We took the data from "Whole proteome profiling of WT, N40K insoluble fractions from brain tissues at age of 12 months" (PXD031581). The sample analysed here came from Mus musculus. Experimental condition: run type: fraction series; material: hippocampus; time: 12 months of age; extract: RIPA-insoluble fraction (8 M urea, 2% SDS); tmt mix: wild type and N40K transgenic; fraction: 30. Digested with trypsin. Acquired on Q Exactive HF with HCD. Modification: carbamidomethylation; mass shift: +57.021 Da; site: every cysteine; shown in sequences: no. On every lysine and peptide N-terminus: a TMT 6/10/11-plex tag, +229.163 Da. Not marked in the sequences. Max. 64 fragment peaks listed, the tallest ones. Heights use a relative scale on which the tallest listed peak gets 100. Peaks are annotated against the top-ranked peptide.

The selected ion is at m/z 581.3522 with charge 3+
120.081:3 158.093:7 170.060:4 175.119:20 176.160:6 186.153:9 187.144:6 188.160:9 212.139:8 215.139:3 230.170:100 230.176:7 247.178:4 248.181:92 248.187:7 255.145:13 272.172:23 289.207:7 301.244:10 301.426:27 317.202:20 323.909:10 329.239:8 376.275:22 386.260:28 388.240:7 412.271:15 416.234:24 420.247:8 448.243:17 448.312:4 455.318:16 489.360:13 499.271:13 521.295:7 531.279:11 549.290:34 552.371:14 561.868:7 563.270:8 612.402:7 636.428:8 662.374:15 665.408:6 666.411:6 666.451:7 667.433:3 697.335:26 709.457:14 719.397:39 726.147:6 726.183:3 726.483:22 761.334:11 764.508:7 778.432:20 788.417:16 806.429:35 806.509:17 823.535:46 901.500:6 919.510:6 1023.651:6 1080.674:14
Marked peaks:
y1-NH3	158.093
y1	175.119
int TL-CO	187.144
int TL	215.139
tag ion	230.170
y2-NH3	255.145
y2	272.172
a1	289.207
b1	317.202
y5 2+	412.271
a2	420.247
b2	448.243
int PK	455.318
a3	521.295
b3-H2O	531.279
b3	549.290
int PPK	552.371
y3-NH3	612.402
b4	662.374
y4-NH3	709.457
b5	719.397
y4	726.483
a6	778.432
b6-H2O	788.417
b6	806.429
y5-NH3	806.509
y5	823.535
b7-H2O	901.500
b7	919.510
y7	1023.651
y8	1080.674
Shortlist:
1. SMTLGSLPPKPR 99%
Modifications: only the fixed ones; Calculated mass: 1741.0326 Da; Bond coverage: 10 of 11; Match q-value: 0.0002; Source protein: Adhesion G protein-coupled receptor B2 (Adgrb2, Q8CGM1); Observed mass: 1741.035 Da; Residues the ladder does not order: P9-K10